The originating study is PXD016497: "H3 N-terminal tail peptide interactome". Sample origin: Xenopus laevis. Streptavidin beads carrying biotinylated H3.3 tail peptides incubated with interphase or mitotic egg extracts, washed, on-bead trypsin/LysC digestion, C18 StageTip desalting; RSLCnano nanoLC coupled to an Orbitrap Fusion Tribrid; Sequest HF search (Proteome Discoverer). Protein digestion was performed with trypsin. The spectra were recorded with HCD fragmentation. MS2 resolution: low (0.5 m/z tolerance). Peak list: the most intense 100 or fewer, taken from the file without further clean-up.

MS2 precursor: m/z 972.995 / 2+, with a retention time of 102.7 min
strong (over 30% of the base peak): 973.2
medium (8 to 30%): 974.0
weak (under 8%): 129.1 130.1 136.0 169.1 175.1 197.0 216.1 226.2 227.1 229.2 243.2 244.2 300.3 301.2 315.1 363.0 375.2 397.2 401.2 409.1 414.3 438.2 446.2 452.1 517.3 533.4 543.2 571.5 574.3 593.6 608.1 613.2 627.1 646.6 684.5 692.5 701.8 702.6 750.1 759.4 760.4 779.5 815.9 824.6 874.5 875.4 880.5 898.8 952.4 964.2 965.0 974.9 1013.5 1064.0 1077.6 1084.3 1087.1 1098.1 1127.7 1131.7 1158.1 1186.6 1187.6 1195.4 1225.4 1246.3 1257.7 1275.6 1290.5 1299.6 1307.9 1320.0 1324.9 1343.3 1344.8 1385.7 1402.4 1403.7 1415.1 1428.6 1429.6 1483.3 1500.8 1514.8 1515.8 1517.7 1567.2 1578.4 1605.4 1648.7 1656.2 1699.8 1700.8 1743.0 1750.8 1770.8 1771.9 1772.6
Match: ANEVEQMIRDLEASIAR, probability 0.99
Modifications: none
Elemental formula: C80H137N25O29S
Theoretical neutral mass: 1943.9735 Da
Intensity explained: 15%
Bonds covered: 11 of 16
Measured neutral mass: 1943.975 Da
Stretches of unproven order: A1-N2, Q6-R9, S14-I15
Peak assignments: {"169.1": "b(2)-17", "175.1": "y(1)", "229.2": "y(2)-17", "315.1": "b(3)", "397.2": "b(4)-17", "414.3": "b(4)", "446.2": "y(4)", "517.3": "y(5)", "543.2": "b(5)", "701.8": "y(12)^2", "759.4": "y(7)", "760.4": "y(7) M+1", "815.9": "y(14)^2", "874.5": "y(8)", "875.4": "y(8) M+1", "880.5": "y(15)^2", "964.2": "prec-18^2", "1186.6": "b(10)", "1187.6": "b(10) M+1", "1257.7": "y(11)-17", "1299.6": "b(11)", "1385.7": "y(12)-17", "1428.6": "b(12)", "1429.6": "b(12) M+1", "1514.8": "y(13)-17", "1515.8": "y(13)-17 M+1", "1699.8": "b(15)", "1700.8": "b(15) M+1", "1770.8": "b(16)", "1771.9": "b(16) M+1"}